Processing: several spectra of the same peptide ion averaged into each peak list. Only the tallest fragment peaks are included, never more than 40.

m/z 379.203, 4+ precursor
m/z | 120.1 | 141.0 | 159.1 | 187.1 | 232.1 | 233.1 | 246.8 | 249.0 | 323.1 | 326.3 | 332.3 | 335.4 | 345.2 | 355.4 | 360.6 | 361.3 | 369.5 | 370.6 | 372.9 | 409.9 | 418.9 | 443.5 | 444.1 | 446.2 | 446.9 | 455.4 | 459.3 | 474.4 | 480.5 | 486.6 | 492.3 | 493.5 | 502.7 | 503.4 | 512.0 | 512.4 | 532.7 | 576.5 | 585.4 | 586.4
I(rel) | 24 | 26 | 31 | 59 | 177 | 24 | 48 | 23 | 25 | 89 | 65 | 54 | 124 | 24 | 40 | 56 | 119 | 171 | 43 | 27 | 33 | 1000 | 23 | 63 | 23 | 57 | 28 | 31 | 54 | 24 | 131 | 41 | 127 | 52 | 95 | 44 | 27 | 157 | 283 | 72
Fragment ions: 443.5 is y11+++ | 585.4 is b10++ | 232.1 is y2 | 576.5 is b10-H2O++ | 492.3 is y4 | 502.7 is b9-H2O++ | 345.2 is y3 | 512.0 is b9++ | 187.1 is b2 | 159.1 is a2 | 120.1 is Imm-F
Rank 1: GETYHLHALFLGR
Reliability: 0.99
Lower-ranked matches: none
Calculated mass: 1512.7837 Da
Cleavages seen: 4 of 12

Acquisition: Taxonomy: Schizosaccharomyces pombe. Fragmentation technique: CID. MS2 resolution: low (0.5 m/z tolerance).